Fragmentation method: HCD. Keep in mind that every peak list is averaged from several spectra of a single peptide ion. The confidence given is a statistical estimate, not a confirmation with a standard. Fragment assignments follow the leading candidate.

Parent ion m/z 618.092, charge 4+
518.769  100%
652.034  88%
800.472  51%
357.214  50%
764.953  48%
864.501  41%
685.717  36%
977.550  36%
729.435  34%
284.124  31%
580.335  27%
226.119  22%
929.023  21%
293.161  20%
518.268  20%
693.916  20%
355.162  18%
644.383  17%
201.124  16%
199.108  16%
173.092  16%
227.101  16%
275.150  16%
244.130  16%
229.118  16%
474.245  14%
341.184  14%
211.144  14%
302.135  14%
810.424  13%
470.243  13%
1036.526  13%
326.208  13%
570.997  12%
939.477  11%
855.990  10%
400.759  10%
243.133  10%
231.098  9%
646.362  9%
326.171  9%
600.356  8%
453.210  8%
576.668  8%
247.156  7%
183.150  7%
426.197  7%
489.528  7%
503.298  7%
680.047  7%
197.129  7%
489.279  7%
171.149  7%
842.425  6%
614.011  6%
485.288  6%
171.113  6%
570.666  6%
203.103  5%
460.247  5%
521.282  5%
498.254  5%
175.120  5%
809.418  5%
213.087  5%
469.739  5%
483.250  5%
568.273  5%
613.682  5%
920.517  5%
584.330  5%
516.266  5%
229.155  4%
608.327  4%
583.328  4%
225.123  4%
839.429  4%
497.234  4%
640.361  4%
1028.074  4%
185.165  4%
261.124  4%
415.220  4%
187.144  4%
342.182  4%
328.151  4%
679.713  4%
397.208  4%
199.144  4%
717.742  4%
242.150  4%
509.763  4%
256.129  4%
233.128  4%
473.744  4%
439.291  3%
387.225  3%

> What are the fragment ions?
internal AV = 171.11; internal VV-CO = 171.15; b2 = 173.09; y1 = 175.12; internal TP = 199.11; internal VV = 199.14; internal TE-CO = 203.10; internal TE-H2O = 213.09; internal EL-H2O = 225.12; internal PE = 227.10; internal TE = 231.10; internal AAV = 242.15; internal EL = 243.13; b3-H2O = 284.12; b3 = 302.14; internal TPE = 328.15; internal QAAA = 342.18; internal PEQ = 355.16; y10^3+ = 387.23; b4-H2O = 397.21; y7^2+ = 400.76; b4 = 415.22; internal PEQA = 426.20; internal PEQAA = 497.23; b5-H2O = 498.25; b5 = 516.27; internal FDRV = 518.27; internal PEQAAA = 568.27; y16^3+ = 576.67; y10^2+ = 580.34; y11^2+ = 644.38; y18^3+ = 652.03; y19^3+ = 685.72; y12^2+ = 693.92; y13^2+ = 729.44; y14^2+ = 764.95; y15^2+ = 800.47; y16-NH3^2+ = 855.99; y16^2+ = 864.50; y17-NH3^2+ = 920.52; y17^2+ = 929.02; y18^2+ = 977.55; y19^2+ = 1028.07

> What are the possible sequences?
ATELTPEQAAAVKPFDRVVITGR
Est. probability: 98%
Next best: nothing close

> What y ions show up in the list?
y1, y7, y10, y11, y12, y13, y14, y15, y16, y17, y18 and y19.

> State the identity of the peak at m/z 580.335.
Ion: y10^2+. m/z: 580.335. Corresponds to the last 10 residues (PFDRVVITGR), charge 2+.

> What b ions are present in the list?
b2, b3, b4 and b5.